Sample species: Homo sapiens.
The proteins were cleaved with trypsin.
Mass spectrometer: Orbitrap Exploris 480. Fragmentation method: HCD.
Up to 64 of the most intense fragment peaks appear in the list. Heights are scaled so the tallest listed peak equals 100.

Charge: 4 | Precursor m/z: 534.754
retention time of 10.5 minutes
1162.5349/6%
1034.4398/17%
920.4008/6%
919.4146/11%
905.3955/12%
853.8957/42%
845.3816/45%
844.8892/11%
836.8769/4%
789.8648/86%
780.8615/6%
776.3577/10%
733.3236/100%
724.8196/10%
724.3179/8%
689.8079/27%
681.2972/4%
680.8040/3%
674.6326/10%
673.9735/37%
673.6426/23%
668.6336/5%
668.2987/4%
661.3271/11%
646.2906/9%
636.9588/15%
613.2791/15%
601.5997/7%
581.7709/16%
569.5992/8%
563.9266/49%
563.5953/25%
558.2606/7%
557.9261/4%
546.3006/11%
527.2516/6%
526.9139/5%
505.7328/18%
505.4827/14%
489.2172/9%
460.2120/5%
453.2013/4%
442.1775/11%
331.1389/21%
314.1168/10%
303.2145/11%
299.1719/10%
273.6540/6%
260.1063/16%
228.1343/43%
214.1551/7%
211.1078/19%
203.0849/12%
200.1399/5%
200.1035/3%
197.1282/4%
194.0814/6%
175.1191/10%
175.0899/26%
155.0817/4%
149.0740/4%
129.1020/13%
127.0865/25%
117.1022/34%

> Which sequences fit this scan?
VQAMQISSEKEEDDNEKR
P(correct): 0.99

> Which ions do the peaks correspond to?
175.0899 [int(AM-CO)] | 175.1191 [y1] | 200.1035 [int(QA)] | 200.1399 [a2] | 203.0849 [int(AM)] | 211.1078 [b2-NH3] | 228.1343 [b2] | 260.1063 [int(MQ)] | 273.6540 [y4^2+] | 299.1719 [b3] | 303.2145 [y2] | 453.2013 [y7^2+] | 460.2120 [y11^3+] | 489.2172 [y12^3+] | 526.9139 [y13^3+] | 527.2516 [y13^3+ iso1] | 546.3006 [y4] | 569.5992 [y14^3+] | 581.7709 [y9^2+] | 613.2791 [y15^3+] | 636.9588 [y16^3+] | 646.2906 [y10^2+] | 661.3271 [y5] | 680.8040 [y11-H2O^2+] | 681.2972 [y11-NH3^2+] | 689.8079 [y11^2+] | 724.3179 [y12-H2O^2+] | 724.8196 [y12-H2O^2+ iso1] | 733.3236 [y12^2+] | 776.3577 [y6] | 780.8615 [y13-H2O^2+] | 789.8648 [y13^2+] | 844.8892 [y14-H2O^2+] | 845.3816 [y14-NH3^2+] | 853.8957 [y14^2+] | 905.3955 [y7] | 919.4146 [y15^2+] | 1034.4398 [y8] | 1162.5349 [y9]

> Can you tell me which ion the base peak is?
Ion: y12^2+. m/z: 733.3236. Corresponds to the last 12 residues (SSEKEEDDNEKR), charge 2+.

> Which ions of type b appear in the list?
b2 and b3.